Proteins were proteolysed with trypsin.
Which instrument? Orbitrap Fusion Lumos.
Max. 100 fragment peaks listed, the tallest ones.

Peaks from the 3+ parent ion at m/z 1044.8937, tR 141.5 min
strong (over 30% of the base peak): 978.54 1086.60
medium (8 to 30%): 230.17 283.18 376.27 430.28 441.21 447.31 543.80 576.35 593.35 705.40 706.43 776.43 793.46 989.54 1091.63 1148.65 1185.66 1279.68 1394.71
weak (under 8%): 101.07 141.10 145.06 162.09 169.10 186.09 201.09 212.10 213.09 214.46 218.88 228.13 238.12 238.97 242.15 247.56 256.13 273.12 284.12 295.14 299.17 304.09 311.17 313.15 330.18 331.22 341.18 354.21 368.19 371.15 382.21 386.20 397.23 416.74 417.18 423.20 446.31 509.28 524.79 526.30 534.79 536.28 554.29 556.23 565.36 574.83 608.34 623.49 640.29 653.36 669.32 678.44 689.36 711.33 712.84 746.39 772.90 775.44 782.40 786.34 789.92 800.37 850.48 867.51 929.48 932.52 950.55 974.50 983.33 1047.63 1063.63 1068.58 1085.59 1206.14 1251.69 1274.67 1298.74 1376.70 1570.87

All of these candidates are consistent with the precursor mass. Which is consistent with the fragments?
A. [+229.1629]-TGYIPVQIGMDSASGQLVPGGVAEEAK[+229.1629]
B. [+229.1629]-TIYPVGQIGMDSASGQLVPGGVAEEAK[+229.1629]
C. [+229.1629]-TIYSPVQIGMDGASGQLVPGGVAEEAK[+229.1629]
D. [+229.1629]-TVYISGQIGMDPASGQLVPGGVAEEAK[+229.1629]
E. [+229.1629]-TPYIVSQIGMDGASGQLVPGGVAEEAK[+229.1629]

Result: D, [+229.1629]-TVYISGQIGMDPASGQLVPGGVAEEAK[+229.1629].

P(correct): 0.99
Fragment ions:
m/z 376.27: y1
m/z 447.31: y2
m/z 576.35: y3
m/z 705.40: y4
m/z 776.43: y5
m/z 932.52: y7
m/z 989.54: y8
m/z 1086.60: y9
m/z 543.80: y9^2
m/z 1185.66: y10
m/z 1298.74: y11
m/z 1570.87: y14
m/z 331.22: b1
m/z 430.28: b2
m/z 593.35: b3
m/z 706.43: b4
m/z 793.46: b5
m/z 850.48: b6
m/z 978.54: b7
m/z 1091.63: b8
m/z 1148.65: b9
m/z 1279.68: b10
m/z 1394.71: b11
m/z 1068.58: y9-H2O
m/z 534.79: y9-H2O^2
m/z 1376.70: b11-H2O
m/z 565.36: a3
m/z 678.44: a4
m/z 950.55: a7
m/z 1063.63: a8
m/z 1251.69: a10
m/z 141.10: int(PA-CO)
m/z 145.06: int(SG)
m/z 169.10: int(PA)
m/z 186.09: int(GQ)
m/z 201.09: int(AE)
m/z 212.10: int(PGG)
m/z 213.09: int(DP)
m/z 228.13: int(GVA)
m/z 238.12: int(PAS-H2O)
m/z 242.15: int(QI)
m/z 256.13: int(PAS)
m/z 273.12: int(SGQ)
m/z 284.12: int(DPA)
m/z 299.17: int(GQI)
m/z 304.09: int(GMD)
m/z 311.17: int(VPGG)
m/z 313.15: int(PASG)
m/z 371.15: int(DPAS)
m/z 382.21: int(PGGVA)
m/z 386.20: int(ISGQ)
m/z 417.18: int(IGMD)
m/z 441.21: int(PASGQ)
m/z 554.29: int(PASGQL)
m/z 101.07: imm. Q
m/z 230.17: tag ion